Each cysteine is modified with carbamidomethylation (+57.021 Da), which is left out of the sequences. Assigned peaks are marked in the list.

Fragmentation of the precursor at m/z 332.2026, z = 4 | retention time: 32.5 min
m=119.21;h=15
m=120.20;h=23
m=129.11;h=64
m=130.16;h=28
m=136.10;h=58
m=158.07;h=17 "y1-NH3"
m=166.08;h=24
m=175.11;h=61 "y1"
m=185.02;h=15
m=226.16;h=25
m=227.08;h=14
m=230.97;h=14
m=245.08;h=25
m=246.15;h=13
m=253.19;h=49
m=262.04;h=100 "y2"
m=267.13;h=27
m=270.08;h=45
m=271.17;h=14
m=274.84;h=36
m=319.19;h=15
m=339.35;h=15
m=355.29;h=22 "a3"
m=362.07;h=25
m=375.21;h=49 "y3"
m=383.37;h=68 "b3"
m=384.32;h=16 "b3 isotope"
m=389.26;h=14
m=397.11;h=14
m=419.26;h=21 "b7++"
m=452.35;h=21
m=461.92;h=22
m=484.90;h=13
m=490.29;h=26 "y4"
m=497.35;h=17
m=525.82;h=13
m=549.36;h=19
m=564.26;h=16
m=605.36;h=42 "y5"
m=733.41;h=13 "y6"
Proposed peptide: ILRLPKDDISR
Conf.: very high, 99%
PTMs: none
Elemental formula: C58H104N18O17
Monoisotopic mass: 1324.7827 Da
Share of listed intensity explained: 39%
Bonds covered: 7 of 10
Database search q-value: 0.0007
Observed mass: 1324.781 Da
Order taken from the database: I1-R3, L4-P5

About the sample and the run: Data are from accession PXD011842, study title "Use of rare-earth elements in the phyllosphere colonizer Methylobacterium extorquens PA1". Sample origin: Methylorubrum extorquens PA1. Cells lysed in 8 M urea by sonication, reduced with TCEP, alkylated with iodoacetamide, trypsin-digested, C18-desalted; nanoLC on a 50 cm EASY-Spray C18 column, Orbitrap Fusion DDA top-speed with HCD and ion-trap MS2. Sample details: strain: PA1; material: bacterial cells. The proteins were cleaved with trypsin. Instrument: Orbitrap Fusion (fragmentation by HCD). Fragment tolerance: 0.5 m/z.